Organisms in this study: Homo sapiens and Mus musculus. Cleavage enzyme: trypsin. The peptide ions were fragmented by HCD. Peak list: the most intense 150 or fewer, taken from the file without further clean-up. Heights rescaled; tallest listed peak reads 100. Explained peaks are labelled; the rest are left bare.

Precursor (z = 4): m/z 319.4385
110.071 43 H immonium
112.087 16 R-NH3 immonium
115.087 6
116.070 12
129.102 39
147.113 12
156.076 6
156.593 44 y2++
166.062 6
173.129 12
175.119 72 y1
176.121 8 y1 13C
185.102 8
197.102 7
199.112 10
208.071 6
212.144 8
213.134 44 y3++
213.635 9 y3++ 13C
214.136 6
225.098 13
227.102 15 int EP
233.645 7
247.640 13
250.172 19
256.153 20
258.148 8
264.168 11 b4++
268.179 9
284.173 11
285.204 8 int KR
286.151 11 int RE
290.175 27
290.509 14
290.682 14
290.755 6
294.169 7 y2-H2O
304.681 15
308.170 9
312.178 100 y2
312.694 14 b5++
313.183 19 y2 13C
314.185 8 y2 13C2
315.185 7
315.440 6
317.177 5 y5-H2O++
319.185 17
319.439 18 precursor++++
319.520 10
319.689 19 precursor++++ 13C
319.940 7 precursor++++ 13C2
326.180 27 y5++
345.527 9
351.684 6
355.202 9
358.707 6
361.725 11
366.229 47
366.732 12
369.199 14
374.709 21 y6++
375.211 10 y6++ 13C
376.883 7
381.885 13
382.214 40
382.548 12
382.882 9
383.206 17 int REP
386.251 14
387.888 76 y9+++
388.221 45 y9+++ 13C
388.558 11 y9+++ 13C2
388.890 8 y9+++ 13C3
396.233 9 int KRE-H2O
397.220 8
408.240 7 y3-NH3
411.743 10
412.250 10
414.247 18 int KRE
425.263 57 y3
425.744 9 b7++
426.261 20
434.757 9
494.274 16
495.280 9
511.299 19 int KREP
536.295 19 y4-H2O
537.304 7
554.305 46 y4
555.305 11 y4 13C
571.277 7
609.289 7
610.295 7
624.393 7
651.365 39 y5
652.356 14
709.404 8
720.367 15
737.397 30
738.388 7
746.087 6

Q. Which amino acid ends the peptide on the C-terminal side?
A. Arginine, i.e. R.

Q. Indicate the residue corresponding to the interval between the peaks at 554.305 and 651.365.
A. The match is proline (P): gap 97.060, residue mass 97.053.

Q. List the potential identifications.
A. IKREPPEIHR
Assignment confidence: near certain
Other candidates: -

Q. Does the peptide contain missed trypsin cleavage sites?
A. The peptide has 2, after K2 and R3.

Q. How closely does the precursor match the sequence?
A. Theoretical m/z 319.4387; mass error -0.5 ppm.

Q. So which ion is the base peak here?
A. m/z 312.178 is assigned as y2, that is, the last 2 residues (HR), charge 1+.